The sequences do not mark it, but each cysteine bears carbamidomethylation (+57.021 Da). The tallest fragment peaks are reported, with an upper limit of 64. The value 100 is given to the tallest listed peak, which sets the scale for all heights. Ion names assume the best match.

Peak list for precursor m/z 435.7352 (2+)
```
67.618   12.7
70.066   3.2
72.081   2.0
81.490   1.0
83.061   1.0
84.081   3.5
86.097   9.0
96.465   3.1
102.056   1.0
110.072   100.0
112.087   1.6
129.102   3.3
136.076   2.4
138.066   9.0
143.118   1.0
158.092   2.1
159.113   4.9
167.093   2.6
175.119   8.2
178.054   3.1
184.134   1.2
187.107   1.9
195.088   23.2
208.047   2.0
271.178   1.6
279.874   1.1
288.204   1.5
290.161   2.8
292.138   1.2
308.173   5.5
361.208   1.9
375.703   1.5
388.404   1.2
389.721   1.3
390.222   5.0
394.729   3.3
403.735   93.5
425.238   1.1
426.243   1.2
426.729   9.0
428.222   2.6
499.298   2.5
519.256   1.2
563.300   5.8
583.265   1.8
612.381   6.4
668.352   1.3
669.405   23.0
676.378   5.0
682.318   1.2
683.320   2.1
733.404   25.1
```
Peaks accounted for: {"y1": 175.119, "y2": 288.204, "y4": 563.300, "y5": 676.378, "y6": 733.404, "b2": 195.088, "b3": 308.173, "b5": 583.265, "b5++": 292.138, "y1-NH3": 158.092, "y2-NH3": 271.178, "y4-CH4SO": 499.298, "y5-CH4SO": 612.381, "y6-CH4SO": 669.405, "b3-H2O": 290.161, "a2": 167.093, "precursor-CH4SO++": 403.735, "precursor-H2O++": 426.729, "Imm-L/I": 86.097, "Imm-H": 110.072, "Imm-R-NH3": 112.087}
Top candidate: HGIQM(+15.99)IR, probability 99%
Modified residues: oxidation on M5
Calculated monoisotopic mass: 869.4542 Da
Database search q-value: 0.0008
Residues the ladder does not order: Q4-M5

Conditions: The study's record names Caenorhabditis briggsae and Pristionchus pacificus. Proteins were cut into peptides with trypsin. Data were collected with HCD fragmentation on Q Exactive Plus.